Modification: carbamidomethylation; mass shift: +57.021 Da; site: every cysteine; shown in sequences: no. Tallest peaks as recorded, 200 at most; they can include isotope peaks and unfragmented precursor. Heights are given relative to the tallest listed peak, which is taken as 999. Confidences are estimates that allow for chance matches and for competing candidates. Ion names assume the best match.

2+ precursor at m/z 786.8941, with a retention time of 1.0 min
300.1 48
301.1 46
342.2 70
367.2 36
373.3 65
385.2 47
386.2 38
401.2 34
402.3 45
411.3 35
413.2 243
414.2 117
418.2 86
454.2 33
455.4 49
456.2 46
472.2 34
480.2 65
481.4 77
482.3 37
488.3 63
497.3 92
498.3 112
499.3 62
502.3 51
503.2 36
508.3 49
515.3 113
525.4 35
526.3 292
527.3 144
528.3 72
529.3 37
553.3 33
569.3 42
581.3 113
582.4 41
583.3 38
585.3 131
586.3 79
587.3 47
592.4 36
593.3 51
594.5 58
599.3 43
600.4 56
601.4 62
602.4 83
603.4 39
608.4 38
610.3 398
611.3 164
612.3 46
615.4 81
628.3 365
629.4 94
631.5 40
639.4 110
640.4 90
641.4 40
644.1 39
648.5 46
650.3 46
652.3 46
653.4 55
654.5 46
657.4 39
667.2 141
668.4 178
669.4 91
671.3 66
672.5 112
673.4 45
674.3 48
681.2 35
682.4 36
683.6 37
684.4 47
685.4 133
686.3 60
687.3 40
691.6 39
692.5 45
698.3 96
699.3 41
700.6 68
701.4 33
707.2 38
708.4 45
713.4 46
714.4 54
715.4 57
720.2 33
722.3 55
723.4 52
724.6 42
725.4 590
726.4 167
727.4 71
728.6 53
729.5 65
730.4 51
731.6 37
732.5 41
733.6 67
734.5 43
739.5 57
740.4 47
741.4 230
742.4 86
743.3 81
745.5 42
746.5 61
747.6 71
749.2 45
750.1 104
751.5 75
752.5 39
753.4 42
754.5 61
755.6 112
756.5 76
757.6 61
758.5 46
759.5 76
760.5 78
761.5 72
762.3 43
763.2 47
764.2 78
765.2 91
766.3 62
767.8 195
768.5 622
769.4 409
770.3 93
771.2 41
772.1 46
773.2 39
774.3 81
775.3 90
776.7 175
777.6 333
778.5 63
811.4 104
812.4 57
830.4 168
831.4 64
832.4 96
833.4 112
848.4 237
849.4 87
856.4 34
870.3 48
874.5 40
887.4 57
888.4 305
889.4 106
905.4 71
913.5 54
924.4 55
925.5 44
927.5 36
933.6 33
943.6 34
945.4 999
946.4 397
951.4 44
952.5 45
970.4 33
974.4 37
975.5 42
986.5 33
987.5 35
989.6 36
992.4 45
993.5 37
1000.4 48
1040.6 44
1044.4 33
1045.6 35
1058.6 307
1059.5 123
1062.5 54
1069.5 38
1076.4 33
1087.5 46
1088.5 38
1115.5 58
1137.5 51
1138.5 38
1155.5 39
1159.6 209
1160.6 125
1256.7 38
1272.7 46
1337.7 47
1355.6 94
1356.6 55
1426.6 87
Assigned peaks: 418.2 is y4 | 581.3 is y5 +Y | 668.4 is y6 +S | 725.4 is y7 +G | 888.4 is y8 +Y | 945.4 is y9 +G | 1058.6 is y10 +L | 1159.6 is y11 +T | 1272.7 is y12 +L | 414.2 is b4 | 515.3 is b5 +T | 628.3 is b6 +L | 685.4 is b7 +G | 848.4 is b8 +Y | 905.4 is b9 +G | 992.4 is b10 +S | 1155.5 is b11 +Y | 1355.6 is b13 +TV | 1426.6 is b14 +A | 650.3 is y6-H2O | 708.4 is y7-NH3 | 927.5 is y9-H2O | 1040.6 is y10-H2O | 497.3 is b5-H2O | 498.3 is b5-NH3 | 610.3 is b6-H2O | 830.4 is b8-H2O | 974.4 is b10-H2O | 975.5 is b10-NH3 | 1137.5 is b11-H2O | 600.4 is a6 | 777.6 is precursor-H2O^2 | 582.4 is y5 isotope | 629.4 is b6 isotope | 669.4 is y6 isotope | 686.3 is b7 isotope | 726.4 is y7 isotope | 849.4 is b8 isotope | 889.4 is y8 isotope | 946.4 is y9 isotope | 1059.5 is y10 isotope | 1160.6 is y11 isotope | 1356.6 is b13 isotope
Peptide call: GDQLTLGYGSYTVAK - 0.99
Monoisotopic mass: 1571.7831 Da
Share of listed intensity explained: 40%
Backbone bonds with an ion: 11 of 14
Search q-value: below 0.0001

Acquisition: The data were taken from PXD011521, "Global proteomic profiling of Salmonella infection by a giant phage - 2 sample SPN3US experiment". Digestion enzyme: trypsin. Run on LTQ Orbitrap Velos. Low-resolution MS/MS; allow 0.5 m/z on fragment masses.